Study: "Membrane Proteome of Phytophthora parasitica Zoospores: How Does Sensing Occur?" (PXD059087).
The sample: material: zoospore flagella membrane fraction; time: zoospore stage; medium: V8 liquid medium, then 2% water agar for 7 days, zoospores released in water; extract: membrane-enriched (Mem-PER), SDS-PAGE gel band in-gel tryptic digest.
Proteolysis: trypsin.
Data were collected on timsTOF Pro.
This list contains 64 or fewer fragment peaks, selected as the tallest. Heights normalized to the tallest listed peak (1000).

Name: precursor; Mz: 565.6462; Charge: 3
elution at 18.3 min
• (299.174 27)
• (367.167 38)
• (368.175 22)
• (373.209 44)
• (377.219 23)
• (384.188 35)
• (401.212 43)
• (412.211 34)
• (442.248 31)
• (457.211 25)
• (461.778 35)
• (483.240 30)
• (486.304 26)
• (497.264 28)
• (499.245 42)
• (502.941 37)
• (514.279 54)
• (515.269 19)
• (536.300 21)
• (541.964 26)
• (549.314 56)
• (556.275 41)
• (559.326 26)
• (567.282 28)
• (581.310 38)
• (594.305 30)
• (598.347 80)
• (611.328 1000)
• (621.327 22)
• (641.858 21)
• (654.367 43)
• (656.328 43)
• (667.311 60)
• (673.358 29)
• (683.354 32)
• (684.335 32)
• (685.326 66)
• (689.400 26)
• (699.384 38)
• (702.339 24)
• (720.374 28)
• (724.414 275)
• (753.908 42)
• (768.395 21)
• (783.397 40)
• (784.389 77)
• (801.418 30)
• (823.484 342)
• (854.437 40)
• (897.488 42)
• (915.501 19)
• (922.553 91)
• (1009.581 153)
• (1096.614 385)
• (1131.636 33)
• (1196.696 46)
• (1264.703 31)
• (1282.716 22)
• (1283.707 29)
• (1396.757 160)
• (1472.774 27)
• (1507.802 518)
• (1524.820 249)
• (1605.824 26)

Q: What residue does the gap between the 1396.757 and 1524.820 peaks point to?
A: Delta = 128.063; match: glutamine (Q) (residue mass 128.059).

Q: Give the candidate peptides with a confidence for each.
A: AVQNSVSSVVIPHTTR, secure, 99%

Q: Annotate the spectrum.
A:
299.174 b3
373.209 internal VSSV
377.219 y3
461.778 y8(2+)
514.279 y4
541.964 y15(3+)
581.310 b6-H2O
594.305 y5-NH3
598.347 y11(2+)
611.328 y5
641.858 y12(2+)
724.414 y6
753.908 y14-H2O(2+)
823.484 y7
854.437 b9-H2O
922.553 y8
1009.581 y9
1096.614 y10
1264.703 y12-H2O
1282.716 y12
1396.757 y13
1507.802 y14-NH3
1524.820 y14